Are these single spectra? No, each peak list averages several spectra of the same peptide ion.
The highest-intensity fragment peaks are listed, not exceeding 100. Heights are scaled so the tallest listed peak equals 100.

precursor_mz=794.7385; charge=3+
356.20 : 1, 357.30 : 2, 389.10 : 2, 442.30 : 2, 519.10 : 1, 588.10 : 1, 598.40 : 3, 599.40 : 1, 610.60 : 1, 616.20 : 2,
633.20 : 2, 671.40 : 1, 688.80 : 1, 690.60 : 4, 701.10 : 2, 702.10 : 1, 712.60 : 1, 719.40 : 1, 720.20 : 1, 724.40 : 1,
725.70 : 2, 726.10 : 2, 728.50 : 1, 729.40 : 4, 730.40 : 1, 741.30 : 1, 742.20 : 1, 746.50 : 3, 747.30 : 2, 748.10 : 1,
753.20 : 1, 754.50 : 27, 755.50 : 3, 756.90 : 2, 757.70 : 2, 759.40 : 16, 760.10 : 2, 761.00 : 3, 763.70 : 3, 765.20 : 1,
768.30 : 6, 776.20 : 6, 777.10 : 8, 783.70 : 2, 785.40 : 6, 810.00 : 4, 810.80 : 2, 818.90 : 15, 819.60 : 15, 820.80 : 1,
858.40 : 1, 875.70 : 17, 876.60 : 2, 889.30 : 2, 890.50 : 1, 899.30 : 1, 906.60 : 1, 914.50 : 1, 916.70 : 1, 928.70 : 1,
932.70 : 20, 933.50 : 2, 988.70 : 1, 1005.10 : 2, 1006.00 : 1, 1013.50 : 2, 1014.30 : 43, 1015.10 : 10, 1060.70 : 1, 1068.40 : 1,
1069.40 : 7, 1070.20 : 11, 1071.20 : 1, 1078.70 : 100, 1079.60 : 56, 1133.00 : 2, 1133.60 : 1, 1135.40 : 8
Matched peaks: 598.40 y5 | 690.60 y11^2 | 754.50 y13^2 | 818.90 y14^2 | 1014.30 y17^2 | 1078.70 y18^2 | 1135.40 y19^2 | 746.50 b6 | 875.70 y15^2 or b7 | 932.70 b8 or y16^2 | 599.40 y5 13C
Matches: {"LLEYNLEGAC[+57.0215]YTQNDLKPLK": "99%"}
PTMs: carbamidomethylation on C10
Elemental formula: C106H168N26O34S
Monoisotopic mass: 2381.1937 Da
Bond coverage: 7 of 19
Source protein: CUB1 family protein C30C2.08 (SPAC30C2.08, Q9P6K3)

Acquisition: Sample species: Schizosaccharomyces pombe. Fragmentation by CID. Fragment tolerance: 0.5 m/z.